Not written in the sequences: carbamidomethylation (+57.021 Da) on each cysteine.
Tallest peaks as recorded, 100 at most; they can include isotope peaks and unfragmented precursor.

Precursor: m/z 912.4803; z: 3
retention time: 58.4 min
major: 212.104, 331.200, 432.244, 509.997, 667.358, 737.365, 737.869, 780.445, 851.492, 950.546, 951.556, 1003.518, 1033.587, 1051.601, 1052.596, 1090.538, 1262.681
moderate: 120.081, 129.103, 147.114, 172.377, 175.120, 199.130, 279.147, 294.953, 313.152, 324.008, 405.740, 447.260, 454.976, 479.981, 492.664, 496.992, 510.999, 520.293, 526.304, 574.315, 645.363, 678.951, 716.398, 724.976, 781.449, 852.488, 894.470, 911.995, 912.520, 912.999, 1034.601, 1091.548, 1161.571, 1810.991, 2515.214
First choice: [Acetyl]-VHLGAFLAVTPNPGSAASGTEAAAATPSK
Match confidence: 99%
Molecular formula: C120H191N33O40
Mass error: +9.7 ppm
Explained intensity: 76%
Backbone bonds with an ion: 17 of 28
Taxon: Homo sapiens
Observed mass: 2734.419 Da
Order not fixed by the main ion series: V1-H2, L3-A5, P11-N12, P13-A16, G19-E21, P27-S28
Fragment assignments:
120.081,imm F
129.103,y1-18
147.114,y1
212.104,PN internal
279.147,b2
313.152,TPN internal
331.200,y3
432.244,y4
520.293,b5
526.304,b10(2+)
574.315,y6
645.363,y7
667.358,b6
716.398,y8
737.365,y17(2+)
737.869,y17(2+) isotope
780.445,b7
781.449,b7 isotope
851.492,b8
852.488,b8 isotope
950.546,b9
951.556,b9 isotope
1003.518,y11
1033.587,b10-18
1051.601,b10
1052.596,b10 isotope
1090.538,y12
1091.548,y12 isotope
1161.571,y13
1262.681,b12

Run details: Material from Homo sapiens was analysed. The peptides result from digestion with trypsin. For these spectra the fragmentation method was HCD.